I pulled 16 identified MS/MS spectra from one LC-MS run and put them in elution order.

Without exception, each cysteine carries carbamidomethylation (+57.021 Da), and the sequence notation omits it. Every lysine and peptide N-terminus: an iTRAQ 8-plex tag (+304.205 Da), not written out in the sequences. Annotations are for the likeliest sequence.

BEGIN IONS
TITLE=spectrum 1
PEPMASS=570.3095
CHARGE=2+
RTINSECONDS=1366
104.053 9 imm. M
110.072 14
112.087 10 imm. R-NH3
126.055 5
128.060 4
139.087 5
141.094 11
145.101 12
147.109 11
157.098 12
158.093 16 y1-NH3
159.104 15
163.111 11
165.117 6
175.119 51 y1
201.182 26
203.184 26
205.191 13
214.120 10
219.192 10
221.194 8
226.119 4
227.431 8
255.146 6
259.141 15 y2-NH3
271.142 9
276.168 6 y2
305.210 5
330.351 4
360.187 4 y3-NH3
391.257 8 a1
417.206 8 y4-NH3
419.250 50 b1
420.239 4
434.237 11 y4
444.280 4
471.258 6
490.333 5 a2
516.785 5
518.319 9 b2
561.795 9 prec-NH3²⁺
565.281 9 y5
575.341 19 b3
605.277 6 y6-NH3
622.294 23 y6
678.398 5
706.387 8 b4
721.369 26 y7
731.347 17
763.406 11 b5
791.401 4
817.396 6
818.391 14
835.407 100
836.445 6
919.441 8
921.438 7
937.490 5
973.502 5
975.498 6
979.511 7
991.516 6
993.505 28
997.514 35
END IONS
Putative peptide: NVGMGTTR - confident, 99%
Precursor error: -2.4 ppm
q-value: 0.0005
Observed mass: 1138.604 Da
Residues whose order the peaks leave open: none

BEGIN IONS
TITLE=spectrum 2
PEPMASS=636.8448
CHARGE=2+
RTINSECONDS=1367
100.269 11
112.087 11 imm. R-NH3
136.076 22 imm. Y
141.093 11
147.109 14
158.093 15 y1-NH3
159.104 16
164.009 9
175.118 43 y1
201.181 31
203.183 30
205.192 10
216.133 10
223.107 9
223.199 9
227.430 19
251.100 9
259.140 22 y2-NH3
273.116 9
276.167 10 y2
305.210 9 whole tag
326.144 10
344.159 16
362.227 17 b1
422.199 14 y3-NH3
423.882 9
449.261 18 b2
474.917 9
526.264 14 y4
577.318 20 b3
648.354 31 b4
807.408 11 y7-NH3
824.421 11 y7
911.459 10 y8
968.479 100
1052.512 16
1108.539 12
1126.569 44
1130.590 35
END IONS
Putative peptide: GSQAVSYTR - confident, 99%
Precursor error: -2.1 ppm
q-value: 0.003
Observed mass: 1271.675 Da
Residues whose order the peaks leave open: S6-Y7

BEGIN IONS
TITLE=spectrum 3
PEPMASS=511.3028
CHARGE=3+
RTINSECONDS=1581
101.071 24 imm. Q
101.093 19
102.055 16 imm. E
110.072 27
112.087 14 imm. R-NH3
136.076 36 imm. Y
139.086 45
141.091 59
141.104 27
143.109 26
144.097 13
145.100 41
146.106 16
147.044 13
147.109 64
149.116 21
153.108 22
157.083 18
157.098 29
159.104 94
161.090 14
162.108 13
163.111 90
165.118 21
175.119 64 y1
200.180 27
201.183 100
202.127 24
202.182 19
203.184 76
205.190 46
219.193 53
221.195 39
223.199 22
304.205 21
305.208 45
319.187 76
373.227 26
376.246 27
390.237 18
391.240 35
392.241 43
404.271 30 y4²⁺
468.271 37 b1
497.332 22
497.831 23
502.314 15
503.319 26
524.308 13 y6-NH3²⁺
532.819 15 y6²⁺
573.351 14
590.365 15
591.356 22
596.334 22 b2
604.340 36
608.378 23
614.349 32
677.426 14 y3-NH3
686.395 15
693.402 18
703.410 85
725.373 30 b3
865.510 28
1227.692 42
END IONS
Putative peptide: YQEISKR - probable, 90%
Precursor error: -7.4 ppm
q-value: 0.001
Observed mass: 1530.887 Da
Residues whose order the peaks leave open: I4-K6

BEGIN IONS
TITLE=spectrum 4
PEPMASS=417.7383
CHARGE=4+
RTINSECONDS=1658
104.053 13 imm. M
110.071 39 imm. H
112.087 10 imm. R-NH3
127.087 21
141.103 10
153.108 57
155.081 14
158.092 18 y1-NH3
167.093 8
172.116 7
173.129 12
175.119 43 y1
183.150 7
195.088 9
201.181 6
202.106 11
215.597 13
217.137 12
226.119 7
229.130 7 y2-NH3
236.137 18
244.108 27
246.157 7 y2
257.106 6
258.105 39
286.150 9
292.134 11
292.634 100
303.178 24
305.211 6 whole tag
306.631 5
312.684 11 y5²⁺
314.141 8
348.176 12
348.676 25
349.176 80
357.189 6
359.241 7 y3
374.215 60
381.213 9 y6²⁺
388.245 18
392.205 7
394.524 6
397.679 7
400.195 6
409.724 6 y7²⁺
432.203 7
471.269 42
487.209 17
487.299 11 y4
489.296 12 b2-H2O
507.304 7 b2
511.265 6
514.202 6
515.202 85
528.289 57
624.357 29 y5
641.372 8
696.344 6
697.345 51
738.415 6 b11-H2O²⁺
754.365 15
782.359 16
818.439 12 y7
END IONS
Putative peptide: TTVMIGHHQLAR - confident, 99%
Precursor error: -0.2 ppm
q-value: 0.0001
Observed mass: 1666.924 Da
Residues whose order the peaks leave open: T1-T2, V3-I5

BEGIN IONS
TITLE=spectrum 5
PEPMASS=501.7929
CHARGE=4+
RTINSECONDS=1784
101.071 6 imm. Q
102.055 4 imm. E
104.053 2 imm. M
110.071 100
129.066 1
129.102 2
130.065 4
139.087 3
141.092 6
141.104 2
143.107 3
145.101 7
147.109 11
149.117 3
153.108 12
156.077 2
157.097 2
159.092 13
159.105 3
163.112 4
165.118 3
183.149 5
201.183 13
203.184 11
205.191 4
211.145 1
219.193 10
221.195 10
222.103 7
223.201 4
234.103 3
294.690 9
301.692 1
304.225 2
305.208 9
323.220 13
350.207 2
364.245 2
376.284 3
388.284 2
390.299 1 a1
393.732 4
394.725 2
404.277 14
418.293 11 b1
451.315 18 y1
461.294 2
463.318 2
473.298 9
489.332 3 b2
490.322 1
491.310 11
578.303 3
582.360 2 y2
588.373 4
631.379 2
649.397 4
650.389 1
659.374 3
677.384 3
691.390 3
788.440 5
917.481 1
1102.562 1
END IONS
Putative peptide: LAQDKEEMK - probable, 90%
Precursor error: -3.2 ppm
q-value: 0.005
Observed mass: 2003.142 Da
Residues whose order the peaks leave open: Q3-E7

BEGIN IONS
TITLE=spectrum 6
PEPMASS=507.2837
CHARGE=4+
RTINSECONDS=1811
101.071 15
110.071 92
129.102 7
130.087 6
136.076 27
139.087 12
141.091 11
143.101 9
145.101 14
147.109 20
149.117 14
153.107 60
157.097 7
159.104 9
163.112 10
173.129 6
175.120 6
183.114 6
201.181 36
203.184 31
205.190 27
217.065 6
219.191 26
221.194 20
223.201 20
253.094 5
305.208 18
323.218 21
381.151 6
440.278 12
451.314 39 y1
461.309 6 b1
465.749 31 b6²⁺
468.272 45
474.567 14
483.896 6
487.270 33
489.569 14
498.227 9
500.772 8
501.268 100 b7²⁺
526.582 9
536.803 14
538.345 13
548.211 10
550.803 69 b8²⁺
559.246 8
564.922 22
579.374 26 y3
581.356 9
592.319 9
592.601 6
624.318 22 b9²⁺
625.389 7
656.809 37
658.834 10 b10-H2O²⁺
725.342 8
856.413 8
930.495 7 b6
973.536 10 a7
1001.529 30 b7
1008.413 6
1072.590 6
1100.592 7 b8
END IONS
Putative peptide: RPGEEGAVM(ox)SLAGK - confident, 99%
Precursor error: -4.0 ppm
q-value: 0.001
Observed mass: 2025.106 Da
Residues whose order the peaks leave open: P2-G6, S10-L11, A12-G13

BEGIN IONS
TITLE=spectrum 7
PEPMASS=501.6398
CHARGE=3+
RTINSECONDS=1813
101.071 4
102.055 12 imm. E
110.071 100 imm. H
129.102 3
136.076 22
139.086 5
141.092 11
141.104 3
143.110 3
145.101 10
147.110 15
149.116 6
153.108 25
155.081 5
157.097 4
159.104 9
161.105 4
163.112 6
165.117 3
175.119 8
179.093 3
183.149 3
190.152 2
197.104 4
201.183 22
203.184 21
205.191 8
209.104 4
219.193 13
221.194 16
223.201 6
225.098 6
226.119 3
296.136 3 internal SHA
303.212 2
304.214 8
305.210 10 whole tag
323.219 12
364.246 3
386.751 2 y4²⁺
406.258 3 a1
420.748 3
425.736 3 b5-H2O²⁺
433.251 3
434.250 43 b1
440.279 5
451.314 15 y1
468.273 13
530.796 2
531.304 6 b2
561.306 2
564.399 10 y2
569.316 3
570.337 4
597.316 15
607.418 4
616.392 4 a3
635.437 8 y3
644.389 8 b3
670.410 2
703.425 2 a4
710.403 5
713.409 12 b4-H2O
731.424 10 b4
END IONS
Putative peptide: EPLSHALK - confident, 99%
Precursor error: -6.8 ppm
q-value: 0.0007
Observed mass: 1501.898 Da
Residues whose order the peaks leave open: none

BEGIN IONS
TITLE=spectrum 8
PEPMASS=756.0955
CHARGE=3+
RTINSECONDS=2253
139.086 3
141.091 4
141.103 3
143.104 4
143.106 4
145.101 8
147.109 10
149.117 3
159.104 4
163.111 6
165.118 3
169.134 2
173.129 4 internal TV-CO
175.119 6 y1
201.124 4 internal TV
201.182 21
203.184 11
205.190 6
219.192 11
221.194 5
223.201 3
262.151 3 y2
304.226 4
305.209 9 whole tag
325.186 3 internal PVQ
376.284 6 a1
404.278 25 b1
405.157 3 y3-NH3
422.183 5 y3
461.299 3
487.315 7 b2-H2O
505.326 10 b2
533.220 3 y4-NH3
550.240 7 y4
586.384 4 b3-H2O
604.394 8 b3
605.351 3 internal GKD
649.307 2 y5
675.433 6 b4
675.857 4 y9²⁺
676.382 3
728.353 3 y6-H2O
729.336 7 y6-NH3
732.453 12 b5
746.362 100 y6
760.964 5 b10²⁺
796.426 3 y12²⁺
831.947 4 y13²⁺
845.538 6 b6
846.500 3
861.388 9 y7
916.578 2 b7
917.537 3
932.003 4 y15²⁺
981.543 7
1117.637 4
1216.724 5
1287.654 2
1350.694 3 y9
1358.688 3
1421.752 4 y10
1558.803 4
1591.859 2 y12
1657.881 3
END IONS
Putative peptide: VTVAGLAGKDPVQCSR - confident, 99%
Precursor error: -3.4 ppm
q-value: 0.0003
Observed mass: 2265.265 Da
Residues whose order the peaks leave open: G8-K9

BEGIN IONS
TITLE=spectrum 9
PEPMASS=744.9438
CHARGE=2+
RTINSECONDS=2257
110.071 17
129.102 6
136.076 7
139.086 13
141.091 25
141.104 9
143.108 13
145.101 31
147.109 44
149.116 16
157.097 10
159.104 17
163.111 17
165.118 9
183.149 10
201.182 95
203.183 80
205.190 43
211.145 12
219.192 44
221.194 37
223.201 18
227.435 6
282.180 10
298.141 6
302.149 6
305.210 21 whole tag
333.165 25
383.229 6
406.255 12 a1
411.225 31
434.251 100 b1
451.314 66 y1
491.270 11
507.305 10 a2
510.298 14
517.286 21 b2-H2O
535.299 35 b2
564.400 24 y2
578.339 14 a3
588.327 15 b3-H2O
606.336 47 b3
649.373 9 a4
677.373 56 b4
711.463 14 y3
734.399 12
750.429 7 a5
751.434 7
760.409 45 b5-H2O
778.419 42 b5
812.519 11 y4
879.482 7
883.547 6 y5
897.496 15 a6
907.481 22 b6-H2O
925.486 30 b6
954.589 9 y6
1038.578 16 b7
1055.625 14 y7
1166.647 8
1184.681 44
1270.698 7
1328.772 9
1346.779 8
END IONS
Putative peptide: ETAATFLK - confident, 99%
Precursor error: -5.3 ppm
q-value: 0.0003
Observed mass: 1487.873 Da
Residues whose order the peaks leave open: none

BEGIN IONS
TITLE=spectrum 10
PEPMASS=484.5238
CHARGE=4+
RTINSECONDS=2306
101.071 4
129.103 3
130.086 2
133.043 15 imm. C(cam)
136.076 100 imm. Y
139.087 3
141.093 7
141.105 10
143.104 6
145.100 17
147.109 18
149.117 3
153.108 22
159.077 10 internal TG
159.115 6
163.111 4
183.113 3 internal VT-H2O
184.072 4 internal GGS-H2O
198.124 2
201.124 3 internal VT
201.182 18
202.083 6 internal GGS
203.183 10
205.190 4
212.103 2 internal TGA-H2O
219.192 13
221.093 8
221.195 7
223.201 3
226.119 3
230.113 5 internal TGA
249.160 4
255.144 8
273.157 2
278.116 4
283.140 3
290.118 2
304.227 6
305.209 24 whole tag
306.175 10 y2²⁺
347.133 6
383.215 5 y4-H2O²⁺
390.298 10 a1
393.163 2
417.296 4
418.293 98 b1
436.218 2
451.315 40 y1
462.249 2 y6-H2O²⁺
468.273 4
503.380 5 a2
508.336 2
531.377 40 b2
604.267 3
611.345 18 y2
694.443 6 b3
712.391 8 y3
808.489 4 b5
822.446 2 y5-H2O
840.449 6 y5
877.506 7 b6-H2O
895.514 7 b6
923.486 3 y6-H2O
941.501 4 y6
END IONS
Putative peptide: IIYGGSVTGATCK - confident, 99%
Precursor error: -4.9 ppm
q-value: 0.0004
Observed mass: 1934.066 Da
Residues whose order the peaks leave open: G9-A10

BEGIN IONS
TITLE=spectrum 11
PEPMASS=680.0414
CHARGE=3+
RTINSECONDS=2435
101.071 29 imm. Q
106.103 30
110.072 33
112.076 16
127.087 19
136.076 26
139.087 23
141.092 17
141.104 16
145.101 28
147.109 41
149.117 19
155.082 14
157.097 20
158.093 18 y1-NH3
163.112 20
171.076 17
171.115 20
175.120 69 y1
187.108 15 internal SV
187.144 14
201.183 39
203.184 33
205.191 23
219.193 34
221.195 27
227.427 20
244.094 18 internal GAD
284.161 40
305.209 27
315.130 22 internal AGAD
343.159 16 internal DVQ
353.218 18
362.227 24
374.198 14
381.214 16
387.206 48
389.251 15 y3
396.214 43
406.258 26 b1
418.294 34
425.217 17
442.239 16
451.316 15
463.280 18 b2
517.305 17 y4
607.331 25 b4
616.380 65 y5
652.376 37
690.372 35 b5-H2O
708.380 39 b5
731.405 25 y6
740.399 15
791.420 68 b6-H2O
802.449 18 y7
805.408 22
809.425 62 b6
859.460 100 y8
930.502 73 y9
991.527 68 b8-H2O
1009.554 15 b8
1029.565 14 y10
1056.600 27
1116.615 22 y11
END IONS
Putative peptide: TGSGTTLSVAGADVQTLR - confident, 99%
Precursor error: +0.7 ppm
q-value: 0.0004
Observed mass: 2037.102 Da
Residues whose order the peaks leave open: S3-G4, T16-L17

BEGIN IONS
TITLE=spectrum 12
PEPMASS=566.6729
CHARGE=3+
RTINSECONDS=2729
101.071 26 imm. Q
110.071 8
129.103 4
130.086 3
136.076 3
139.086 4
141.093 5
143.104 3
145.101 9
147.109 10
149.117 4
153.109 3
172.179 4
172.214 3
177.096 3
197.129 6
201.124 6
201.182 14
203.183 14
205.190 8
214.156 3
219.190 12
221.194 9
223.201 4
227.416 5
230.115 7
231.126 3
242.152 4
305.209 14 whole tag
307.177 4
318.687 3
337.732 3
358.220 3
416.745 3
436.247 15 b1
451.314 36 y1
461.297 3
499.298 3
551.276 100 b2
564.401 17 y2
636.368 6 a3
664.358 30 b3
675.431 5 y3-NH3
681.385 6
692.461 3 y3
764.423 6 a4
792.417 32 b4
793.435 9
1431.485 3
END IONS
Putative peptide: MDIQLTQLK - confident, 99%
Precursor error: -2.3 ppm
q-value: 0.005
Observed mass: 1696.997 Da
Residues whose order the peaks leave open: L5-T6

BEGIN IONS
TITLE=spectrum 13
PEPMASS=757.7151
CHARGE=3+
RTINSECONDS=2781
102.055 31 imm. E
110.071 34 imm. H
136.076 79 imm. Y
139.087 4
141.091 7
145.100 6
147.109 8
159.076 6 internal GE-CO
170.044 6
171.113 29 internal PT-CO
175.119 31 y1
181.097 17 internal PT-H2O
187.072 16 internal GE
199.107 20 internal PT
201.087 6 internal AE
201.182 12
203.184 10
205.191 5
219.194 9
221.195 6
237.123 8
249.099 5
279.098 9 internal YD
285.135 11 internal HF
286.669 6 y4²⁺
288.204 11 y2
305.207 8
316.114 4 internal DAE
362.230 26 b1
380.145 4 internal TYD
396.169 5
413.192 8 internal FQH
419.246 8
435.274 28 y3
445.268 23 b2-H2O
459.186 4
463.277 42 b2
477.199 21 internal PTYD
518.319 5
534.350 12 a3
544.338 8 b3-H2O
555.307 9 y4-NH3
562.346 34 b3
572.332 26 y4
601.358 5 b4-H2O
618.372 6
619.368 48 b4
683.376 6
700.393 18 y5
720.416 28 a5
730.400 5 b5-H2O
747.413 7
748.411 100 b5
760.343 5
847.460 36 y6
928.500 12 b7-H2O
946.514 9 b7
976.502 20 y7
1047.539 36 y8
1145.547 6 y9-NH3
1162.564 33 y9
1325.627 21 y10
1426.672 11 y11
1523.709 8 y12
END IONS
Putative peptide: GTVGEPTYDAEFQHFLR - confident, 99%
Precursor error: -1.8 ppm
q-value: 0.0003
Observed mass: 2270.123 Da
Residues whose order the peaks leave open: none

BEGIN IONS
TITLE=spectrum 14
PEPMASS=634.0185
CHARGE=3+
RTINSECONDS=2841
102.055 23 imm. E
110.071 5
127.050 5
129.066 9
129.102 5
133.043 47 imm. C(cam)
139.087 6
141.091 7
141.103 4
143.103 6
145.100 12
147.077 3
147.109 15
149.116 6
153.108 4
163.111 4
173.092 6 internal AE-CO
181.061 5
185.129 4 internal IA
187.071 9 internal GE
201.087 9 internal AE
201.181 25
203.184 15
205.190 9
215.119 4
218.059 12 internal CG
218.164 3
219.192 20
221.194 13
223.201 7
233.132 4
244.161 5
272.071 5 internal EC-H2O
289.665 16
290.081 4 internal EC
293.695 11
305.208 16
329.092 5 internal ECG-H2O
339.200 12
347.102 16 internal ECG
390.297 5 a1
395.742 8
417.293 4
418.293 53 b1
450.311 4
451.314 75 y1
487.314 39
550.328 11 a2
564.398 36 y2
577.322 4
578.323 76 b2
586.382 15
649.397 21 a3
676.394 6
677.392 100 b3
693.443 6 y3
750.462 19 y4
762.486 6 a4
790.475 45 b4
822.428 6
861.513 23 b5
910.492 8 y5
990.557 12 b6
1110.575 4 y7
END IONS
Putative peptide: LCVIAECGELK - confident, 99%
Precursor error: -4.3 ppm
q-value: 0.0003
Observed mass: 1899.034 Da
Residues whose order the peaks leave open: none

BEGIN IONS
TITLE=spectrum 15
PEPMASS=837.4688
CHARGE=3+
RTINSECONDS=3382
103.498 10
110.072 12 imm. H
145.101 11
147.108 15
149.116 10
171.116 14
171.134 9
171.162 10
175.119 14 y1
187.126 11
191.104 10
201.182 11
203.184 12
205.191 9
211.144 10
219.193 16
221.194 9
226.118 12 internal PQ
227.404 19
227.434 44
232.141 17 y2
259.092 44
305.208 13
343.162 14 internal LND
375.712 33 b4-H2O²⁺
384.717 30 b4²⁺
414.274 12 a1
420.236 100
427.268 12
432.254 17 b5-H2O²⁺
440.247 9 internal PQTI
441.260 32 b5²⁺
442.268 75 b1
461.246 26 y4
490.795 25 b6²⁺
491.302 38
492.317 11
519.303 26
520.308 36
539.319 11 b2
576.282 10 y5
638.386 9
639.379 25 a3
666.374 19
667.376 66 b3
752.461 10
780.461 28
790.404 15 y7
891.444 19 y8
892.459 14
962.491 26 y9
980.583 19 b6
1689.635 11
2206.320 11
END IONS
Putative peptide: HPQTIVLLNDLATTLDTQGR - confident, 99%
Precursor error: +1.5 ppm
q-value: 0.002
Observed mass: 2509.385 Da
Residues whose order the peaks leave open: L7-L11, T14-L15, T17-Q18

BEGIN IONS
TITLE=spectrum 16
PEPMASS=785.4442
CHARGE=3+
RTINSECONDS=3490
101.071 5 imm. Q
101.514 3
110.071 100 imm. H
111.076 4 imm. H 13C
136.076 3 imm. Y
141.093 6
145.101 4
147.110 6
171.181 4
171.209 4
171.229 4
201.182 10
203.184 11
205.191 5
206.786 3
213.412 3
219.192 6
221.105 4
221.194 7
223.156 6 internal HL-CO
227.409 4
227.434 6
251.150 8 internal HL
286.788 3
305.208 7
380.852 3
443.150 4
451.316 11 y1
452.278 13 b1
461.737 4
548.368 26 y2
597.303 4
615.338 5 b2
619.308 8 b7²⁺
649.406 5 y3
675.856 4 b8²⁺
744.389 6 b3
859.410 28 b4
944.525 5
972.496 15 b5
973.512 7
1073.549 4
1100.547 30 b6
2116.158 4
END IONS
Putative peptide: FYEDLQHLLEITPK - confident, 99%
Precursor error: -1.5 ppm
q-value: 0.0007
Observed mass: 2353.311 Da
Residues whose order the peaks leave open: L9-I11

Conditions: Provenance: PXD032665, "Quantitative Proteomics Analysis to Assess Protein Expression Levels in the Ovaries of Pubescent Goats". The biological source of the sample is Capra hircus. Sample conditions: strain: Anhui white goat; material: ovary; itraq mix: prepubertal and pubertal ovaries. The protein sample was treated with trypsin for digestion. MS instrument: Q Exactive HF.